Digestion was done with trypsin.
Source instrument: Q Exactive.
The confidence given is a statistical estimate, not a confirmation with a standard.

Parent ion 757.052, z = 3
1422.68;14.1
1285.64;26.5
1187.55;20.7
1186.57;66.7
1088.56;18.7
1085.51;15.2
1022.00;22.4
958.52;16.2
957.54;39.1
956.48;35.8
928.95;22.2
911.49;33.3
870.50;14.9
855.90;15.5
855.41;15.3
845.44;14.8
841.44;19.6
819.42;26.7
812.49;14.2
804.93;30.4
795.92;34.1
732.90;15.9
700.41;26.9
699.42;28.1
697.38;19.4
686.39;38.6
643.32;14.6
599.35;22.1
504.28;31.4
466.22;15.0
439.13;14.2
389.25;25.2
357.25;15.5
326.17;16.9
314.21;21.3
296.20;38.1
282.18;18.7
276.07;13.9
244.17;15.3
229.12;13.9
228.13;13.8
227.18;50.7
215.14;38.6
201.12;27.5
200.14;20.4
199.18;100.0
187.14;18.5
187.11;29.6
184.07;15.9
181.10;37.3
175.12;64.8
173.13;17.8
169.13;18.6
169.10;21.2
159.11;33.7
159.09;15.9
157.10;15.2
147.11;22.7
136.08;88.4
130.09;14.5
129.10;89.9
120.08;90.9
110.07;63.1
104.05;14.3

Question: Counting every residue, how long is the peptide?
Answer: Residue count: 20.

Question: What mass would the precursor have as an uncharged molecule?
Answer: With 1.00728 as the proton mass, (m/z − 1.00728) × 3 = 2268.134 Da.

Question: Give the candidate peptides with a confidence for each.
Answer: ILSVFGTEHVTEHSLDDITR (0.99)

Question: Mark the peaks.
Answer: 110.07 (imm(H)) | 120.08 (imm(F)) | 159.11 (internal SV-CO) | 169.10 (internal SV-H2O) | 173.13 (internal LS-CO) | 175.12 (y1) | 187.11 (internal SV) | 187.14 (internal IT-CO) | 199.18 (a2) | 201.12 (internal LS) | 215.14 (internal IT) | 227.18 (b2) | 229.12 (internal LD) | 296.20 (b3-H2O) | 314.21 (b3) | 389.25 (y3) | 504.28 (y4) | 599.35 (b6-H2O) | 643.32 (y11++) | 700.41 (b7-H2O) | 819.42 (y7) | 855.41 (y15++) | 928.95 (y16++) | 956.48 (y8) | 1022.00 (y18++) | 1186.57 (y10) | 1285.64 (y11)